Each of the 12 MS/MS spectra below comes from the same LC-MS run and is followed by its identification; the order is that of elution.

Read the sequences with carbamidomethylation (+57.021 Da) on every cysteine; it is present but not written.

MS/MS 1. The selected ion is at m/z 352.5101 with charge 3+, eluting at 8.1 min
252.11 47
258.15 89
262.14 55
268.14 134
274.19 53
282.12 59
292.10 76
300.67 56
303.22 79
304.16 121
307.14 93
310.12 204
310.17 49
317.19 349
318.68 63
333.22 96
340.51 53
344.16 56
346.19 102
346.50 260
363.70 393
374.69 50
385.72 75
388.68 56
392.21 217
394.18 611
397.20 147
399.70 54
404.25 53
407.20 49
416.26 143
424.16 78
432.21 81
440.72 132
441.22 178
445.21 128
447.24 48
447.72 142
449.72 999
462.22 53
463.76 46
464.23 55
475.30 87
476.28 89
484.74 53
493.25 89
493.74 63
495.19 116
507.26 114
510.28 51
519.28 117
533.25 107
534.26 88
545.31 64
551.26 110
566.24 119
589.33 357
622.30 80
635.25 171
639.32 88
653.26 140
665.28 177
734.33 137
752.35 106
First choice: EKTYSHYK (fairly high, 90%)
Source protein: Immunity MXAN-0049 protein domain-containing protein (MXAN_2099, Q1DAJ6)
Precursor neutral mass: 1054.508 Da
Stretches of unproven order: E1-K2, T3-Y4, Y7-K8
Labelled peaks: b2 258.15 | y2 310.17 | parent-H2O+++ 346.50 | y6++ 399.70 | y3 447.24 | y4 534.26

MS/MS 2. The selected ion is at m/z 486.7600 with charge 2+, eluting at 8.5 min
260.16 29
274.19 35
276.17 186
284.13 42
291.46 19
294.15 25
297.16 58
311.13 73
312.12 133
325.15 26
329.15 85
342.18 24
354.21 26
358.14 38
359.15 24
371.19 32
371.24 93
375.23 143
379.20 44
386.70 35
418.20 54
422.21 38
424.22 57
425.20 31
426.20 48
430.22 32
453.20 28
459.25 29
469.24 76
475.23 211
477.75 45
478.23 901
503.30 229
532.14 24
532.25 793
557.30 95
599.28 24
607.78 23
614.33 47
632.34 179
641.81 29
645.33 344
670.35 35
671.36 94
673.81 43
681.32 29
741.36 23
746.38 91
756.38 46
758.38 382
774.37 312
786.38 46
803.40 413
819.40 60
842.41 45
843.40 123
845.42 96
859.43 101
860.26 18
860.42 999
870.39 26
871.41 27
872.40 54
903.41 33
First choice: LTSNGEPVR (fairly high, 90%)
Precursor neutral mass: 971.505 Da
Stretches of unproven order: G5-E6, V8-R9
Labelled peaks: y2 274.19 | y3-NH3 354.21 | y3 371.24 | y8++ 430.22 | parent-H2O++ 477.75 | y5 557.30 | y6 671.36 | b7-H2O 681.32 | y7-NH3 741.36 | y7 758.38 | y8-NH3 842.41 | y8 859.43
Likely interfering peptide: QAELGGGADR [z=2] - b3 329.15 | y4 418.20 | y5 475.23 | y6 532.25 | y7 645.33 | y8 774.37 | y9 845.42

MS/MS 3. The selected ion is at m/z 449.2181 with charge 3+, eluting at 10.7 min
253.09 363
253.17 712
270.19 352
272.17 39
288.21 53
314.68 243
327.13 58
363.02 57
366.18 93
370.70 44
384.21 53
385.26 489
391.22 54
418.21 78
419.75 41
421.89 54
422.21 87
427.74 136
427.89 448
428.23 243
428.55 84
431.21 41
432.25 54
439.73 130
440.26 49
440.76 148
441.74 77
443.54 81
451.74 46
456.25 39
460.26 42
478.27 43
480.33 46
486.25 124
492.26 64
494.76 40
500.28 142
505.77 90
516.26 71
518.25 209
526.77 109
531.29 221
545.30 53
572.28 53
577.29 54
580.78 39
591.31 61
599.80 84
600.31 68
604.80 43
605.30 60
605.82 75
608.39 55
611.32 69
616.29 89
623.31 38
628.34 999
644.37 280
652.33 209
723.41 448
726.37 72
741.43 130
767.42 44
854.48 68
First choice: M(ox)DQTPEKDPLR (fairly high, 90%)
Precursor neutral mass: 1344.632 Da
Stretches of unproven order: D2-Q3, P5-K7, L10-R11
Labelled peaks: y2 288.21 | b3-CH4SO 327.13 | y3 385.26 | y7++ 427.74 | parent-CH4SO+++ 427.89 | parent-NH3+++ 443.54 | y8++ 478.27 | y4 500.28 | y10++ 599.80 | y7 854.48
Likely interfering peptide: IRPLQDR [z=2] - b2 270.19 | y3 418.21 | b4 480.33 | y4 531.29 | y5 628.34 | b6 723.41

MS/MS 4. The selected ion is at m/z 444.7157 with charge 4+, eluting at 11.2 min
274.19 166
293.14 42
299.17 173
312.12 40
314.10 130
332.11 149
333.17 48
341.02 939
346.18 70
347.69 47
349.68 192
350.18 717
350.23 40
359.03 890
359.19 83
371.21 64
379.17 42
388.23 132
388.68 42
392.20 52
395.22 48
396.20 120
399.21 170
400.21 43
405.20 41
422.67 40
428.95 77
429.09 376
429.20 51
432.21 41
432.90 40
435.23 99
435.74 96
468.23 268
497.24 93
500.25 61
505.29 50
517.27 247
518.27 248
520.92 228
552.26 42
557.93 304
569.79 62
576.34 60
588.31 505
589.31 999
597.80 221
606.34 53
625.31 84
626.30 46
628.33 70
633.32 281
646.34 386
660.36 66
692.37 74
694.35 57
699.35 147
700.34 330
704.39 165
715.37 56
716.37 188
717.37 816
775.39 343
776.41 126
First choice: SQASHAGSQVESERFR (fairly high, 90%)
Source protein: histidine kinase (HNV28_06340, A0A7Y4IF64)
Precursor neutral mass: 1774.834 Da
Stretches of unproven order: S1-Q2, G7-E11, S12-R16
Labelled peaks: y5++ 347.69 | y12+++ 468.23 | y13+++ 497.24 | y14+++ 520.92 | y10++ 597.80 | y11++ 633.32
Likely interfering peptide: GLQAENVR [z=2] - y2 274.19 | b3 299.17 | y3 388.23 | y4 517.27 | y5 588.31 | y6 716.37

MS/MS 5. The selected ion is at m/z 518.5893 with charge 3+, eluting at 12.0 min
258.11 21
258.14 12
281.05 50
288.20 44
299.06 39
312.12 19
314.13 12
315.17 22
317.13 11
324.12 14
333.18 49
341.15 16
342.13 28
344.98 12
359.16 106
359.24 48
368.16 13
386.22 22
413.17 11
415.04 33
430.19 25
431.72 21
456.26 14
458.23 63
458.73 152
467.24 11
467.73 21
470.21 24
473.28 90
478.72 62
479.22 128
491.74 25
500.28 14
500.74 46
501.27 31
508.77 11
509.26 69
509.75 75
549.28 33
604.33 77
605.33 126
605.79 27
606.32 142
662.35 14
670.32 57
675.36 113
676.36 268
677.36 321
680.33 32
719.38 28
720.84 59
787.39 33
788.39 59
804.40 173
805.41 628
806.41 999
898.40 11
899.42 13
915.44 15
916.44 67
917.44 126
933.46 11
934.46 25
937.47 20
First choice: LTESAEREYAAASR (fairly high, 90%)
Source protein: DUF1444 family protein (HNV28_03975, A0A7Y4MPK1)
Precursor neutral mass: 1552.746 Da
Stretches of unproven order: S4-R7, Y9-R14
Labelled peaks: y4-H2O 386.22 | y5-NH3 458.23 | b8++ 458.73 | y11++ 605.79 | y12++ 670.32 | y13++ 720.84 | b7 787.39 | b8-NH3 899.42 | b8 916.44
Likely interfering peptide: TQEAMNAIR [z=2] - y2 288.20 | b3 359.16 | y3 359.24 | b4 430.19 | y4 473.28 | y5 604.33 | y6 675.36 | y7 804.40

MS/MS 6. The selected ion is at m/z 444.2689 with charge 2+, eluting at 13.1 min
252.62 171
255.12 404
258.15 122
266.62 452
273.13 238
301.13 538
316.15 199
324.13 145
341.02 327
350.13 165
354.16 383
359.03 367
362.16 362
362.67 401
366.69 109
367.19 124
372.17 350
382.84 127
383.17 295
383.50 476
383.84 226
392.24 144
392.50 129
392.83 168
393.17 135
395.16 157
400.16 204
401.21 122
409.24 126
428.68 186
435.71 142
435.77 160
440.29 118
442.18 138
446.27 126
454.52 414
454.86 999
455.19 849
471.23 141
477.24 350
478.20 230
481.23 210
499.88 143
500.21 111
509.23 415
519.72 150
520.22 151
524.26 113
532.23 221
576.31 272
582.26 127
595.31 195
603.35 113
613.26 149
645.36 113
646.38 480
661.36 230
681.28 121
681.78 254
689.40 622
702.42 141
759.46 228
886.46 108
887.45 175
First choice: VVLVTGGSR (fairly high, 90%)
Precursor neutral mass: 886.523 Da
Stretches of unproven order: T5-R9
Labelled peaks: y5 477.24 | y6 576.31 | y7 689.40

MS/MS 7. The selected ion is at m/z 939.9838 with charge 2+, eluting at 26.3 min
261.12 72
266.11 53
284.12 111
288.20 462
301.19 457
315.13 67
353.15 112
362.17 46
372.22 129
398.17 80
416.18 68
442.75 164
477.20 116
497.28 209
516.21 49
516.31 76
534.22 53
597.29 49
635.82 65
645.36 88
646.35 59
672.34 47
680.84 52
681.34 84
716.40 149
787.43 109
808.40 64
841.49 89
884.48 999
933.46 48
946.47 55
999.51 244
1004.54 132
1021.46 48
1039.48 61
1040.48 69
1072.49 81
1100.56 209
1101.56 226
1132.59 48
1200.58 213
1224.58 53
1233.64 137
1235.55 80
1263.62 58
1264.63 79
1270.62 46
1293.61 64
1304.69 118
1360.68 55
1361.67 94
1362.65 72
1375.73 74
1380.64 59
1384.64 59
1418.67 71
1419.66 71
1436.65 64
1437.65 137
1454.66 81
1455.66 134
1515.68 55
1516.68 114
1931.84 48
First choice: LFNEAATQYGAEVLAPGK (fairly high, 90%)
Precursor neutral mass: 1877.953 Da
Stretches of unproven order: L1-E4, G10-L14, P16-K18
Labelled peaks: y3 301.19 | y4 372.22 | y9 841.49 | y10 1004.54 | b9-NH3 1021.46 | y11 1132.59 | y12 1233.64 | y13 1304.69 | y14 1375.73
Likely interfering peptide: ETANPPVHVYDSSGPYTDPAAELDLR [z=3] - y2 288.20 | b4 416.18 | y4 516.31 | y5 645.36 | y6 716.40 | y7 787.43 | y8 884.48 | y9 999.51 | y10 1100.56 | y11 1263.62 | y12 1360.68 | b14 1454.66

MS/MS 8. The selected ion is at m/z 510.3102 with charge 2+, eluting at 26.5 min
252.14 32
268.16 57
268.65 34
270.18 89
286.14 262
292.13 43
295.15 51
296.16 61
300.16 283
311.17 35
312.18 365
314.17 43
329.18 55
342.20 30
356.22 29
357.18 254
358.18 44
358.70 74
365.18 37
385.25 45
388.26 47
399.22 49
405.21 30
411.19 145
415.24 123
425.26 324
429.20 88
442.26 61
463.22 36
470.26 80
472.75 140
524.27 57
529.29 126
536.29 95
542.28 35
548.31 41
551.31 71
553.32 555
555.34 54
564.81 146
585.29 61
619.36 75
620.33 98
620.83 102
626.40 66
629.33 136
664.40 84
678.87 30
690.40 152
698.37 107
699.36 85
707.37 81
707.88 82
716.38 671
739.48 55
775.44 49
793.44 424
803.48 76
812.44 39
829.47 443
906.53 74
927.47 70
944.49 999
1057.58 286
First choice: LIELYGLAK (fairly high, 90%)
Source protein: Tetratricopeptide repeat protein (HNV28_24160, Q9S480)
Precursor neutral mass: 1018.606 Da
Stretches of unproven order: G6-K9
Labelled peaks: b3 356.22 | y4 388.26 | y5 551.31 | y6 664.40 | y7-H2O 775.44 | y7 793.44 | y8 906.53
Likely interfering peptide: LGVEAIDLYQIHR [z=3] - b3 270.18 | y2 312.18 | b4 399.22 | y3 425.26 | b5 470.26 | y4 553.32 | b7 698.37 | y5 716.38 | y6 829.47 | y7 944.49 | y8 1057.58

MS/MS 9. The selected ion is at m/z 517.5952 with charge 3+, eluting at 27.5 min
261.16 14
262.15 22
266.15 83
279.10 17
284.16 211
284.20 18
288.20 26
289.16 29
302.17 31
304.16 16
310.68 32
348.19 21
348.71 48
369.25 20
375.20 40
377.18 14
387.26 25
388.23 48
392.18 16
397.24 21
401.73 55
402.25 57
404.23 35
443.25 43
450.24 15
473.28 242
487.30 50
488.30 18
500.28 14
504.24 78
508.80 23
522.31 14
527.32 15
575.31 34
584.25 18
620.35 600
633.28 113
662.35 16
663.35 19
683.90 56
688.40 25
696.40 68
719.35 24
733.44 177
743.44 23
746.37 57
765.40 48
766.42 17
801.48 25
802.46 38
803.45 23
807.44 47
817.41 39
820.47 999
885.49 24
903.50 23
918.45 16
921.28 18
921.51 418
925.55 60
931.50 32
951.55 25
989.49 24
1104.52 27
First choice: GILYDATALEEAER (fairly high, 90%)
Source protein: Glutamate--cysteine ligase (HNV28_36620, A0A7Y4MVK9)
Precursor neutral mass: 1549.764 Da
Stretches of unproven order: G1-L3, E13-R14
Labelled peaks: b3 284.20 | y2 304.16 | y3 375.20 | y4 504.24 | y5 633.28 | y6 746.37 | y7 817.41 | y8 918.45 | y9 989.49 | y10 1104.52
Likely interfering peptide: ITSLFANLR [z=2] - y2 288.20 | b3 302.17 | y3 402.25 | y4 473.28 | y5 620.35 | y6 733.44 | y7 820.47 | y8 921.51

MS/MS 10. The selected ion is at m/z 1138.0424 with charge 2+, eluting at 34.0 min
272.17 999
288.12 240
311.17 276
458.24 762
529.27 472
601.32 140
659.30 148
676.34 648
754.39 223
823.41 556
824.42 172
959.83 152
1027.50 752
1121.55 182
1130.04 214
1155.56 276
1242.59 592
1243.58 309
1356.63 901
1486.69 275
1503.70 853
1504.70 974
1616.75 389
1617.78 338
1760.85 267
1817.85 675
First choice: AVSAEGGSLFNSQGFFFAGEPR (high, 99%)
Source protein: Lipoprotein (MXAN_0522, Q1DEY2)
Precursor neutral mass: 2274.070 Da
Stretches of unproven order: A1-G6, G7-S8, G14-F15, G19-E20, P21-R22
Labelled peaks: y2 272.17 | internal SAE 288.12 | b4-H2O 311.17 | y4 458.24 | y5 529.27 | b8 659.30 | y6 676.34 | b9-H2O 754.39 | y7 823.41 | y9 1027.50 | y10 1155.56 | y11 1242.59 | y12 1356.63 | y13-NH3 1486.69 | y13 1503.70 | y13 isotope 1504.70 | y16 1760.85 | b18 1817.85

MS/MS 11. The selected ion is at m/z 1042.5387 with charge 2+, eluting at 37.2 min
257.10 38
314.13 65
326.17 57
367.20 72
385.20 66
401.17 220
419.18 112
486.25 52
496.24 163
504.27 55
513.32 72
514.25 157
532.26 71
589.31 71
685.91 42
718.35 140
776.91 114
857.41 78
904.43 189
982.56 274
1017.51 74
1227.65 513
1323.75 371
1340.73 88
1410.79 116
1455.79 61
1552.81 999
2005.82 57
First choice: TTESLPDLPLLWESAQQR (fairly high, 90%)
Precursor neutral mass: 2083.063 Da
Stretches of unproven order: T1-S4, P6-D7, P9-L10, S14-R18
Labelled peaks: b3-H2O 314.13 | internal LPD 326.17 | b4-H2O 401.17 | b4 419.18 | a5 504.27 | b5-H2O 514.25 | b5 532.26 | y5 589.31 | y6 718.35 | y13++ 776.91 | y7 904.43 | y8 1017.51 | y10 1227.65 | y11 1340.73 | y13 1552.81

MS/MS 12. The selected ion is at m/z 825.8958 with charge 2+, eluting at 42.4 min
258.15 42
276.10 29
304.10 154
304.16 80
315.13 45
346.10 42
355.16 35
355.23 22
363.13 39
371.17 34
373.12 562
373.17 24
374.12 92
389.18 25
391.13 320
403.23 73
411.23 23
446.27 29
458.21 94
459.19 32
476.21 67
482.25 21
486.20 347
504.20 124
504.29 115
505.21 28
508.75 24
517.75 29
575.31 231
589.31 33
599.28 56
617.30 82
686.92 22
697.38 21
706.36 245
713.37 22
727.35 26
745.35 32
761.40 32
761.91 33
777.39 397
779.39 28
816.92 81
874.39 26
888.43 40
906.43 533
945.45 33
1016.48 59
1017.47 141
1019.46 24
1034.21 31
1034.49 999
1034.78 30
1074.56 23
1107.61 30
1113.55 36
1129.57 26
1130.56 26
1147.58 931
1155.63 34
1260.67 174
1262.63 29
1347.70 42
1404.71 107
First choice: DMGSIIQEAMATVER (high, 99%)
Source protein: Heavy metal efflux pump, CzcA family (MXAN_7437, Q1CVN1)
Precursor neutral mass: 1649.777 Da
Stretches of unproven order: D1-M2, A11-T12, E14-R15
Labelled peaks: internal GSI 258.15 | a3 276.10 | b3 304.10 | y2 304.16 | internal IIQ 355.23 | a4 363.13 | b4-H2O 373.12 | internal MGSI 389.18 | b4 391.13 | y3 403.23 | b5-H2O 486.20 | y9-H2O++ 508.75 | y9++ 517.75 | y5 575.31 | b6-H2O 599.28 | b6 617.30 | y6 706.36 | b7-H2O 727.35 | b7 745.35 | y7 777.39 | b8 874.39 | y8-H2O 888.43 | y8 906.43 | b9 945.45 | y9-H2O 1016.48 | y9-NH3 1017.47 | y9 1034.49 | y10-H2O 1129.57 | y10-NH3 1130.56 | y10 1147.58 | y11 1260.67 | y12 1347.70 | y13 1404.71

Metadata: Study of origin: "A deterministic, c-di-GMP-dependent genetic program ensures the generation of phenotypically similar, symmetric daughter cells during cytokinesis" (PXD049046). The sample comes from Myxococcus xanthus. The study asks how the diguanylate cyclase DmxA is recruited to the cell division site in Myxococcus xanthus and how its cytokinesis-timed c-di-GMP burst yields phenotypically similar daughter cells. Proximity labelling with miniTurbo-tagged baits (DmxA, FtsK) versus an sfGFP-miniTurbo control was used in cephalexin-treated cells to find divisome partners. Conditions of this sample: material: cells; treatment: biotin 100 µM and cephalexin 35 µg/ml; time: 4 h; medium: 1% CTT liquid medium; extract: streptavidin enrichment of biotinylated proteins, on-bead tryptic digest. The protease here was trypsin. Spectra were recorded on Orbitrap Exploris 480 using HCD fragmentation.